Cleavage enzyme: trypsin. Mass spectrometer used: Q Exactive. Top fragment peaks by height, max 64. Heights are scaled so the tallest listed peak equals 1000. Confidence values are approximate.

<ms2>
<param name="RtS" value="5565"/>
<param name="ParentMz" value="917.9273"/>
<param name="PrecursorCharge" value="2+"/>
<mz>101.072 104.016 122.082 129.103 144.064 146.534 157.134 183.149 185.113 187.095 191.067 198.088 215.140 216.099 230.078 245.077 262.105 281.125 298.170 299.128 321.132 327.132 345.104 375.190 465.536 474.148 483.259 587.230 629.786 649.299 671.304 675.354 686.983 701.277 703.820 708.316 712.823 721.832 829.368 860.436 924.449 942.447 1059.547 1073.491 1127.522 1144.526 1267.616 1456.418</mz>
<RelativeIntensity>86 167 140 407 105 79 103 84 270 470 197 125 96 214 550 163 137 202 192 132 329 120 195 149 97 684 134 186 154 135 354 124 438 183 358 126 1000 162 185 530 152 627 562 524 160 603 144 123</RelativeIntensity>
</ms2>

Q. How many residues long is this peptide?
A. Residues: 17.

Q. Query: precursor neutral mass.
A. M = (m/z − 1.00728) × 2 = 1833.840 Da.

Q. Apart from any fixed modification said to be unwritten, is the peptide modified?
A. No modifications to list.

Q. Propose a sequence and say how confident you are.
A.
1. NDDELNKLMANTTIADG [0.99]

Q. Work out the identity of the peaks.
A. 191.067 [y2]; 198.088 [NT-H2O internal]; 215.140 [TI internal]; 216.099 [NT internal]; 230.078 [b2]; 245.077 [DE internal]; 262.105 [y3]; 345.104 [b3]; 375.190 [y4]; 474.148 [b4]; 587.230 [b5]; 629.786 [b11²⁺]; 671.304 [b12-H2O²⁺]; 701.277 [b6]; 721.832 [b13-H2O²⁺]; 829.368 [b7]; 924.449 [b8-H2O]; 942.447 [b8]; 1073.491 [b9]; 1127.522 [b10-NH3]; 1144.526 [b10]

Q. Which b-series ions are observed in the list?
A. b2, b3, b4, b5, b6, b7, b8, b9, b10 and b11.

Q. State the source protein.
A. Histone H2A (GSPATT00034423001, A0C2C9), residues 97 to 113; number of other genes with the same peptide: 2.

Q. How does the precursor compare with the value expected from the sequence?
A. Error -0.8 ppm vs. calculated m/z 917.9280.

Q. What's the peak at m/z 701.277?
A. m/z 701.277, ion b6, the first 6 residues (NDDELN), charge 1+.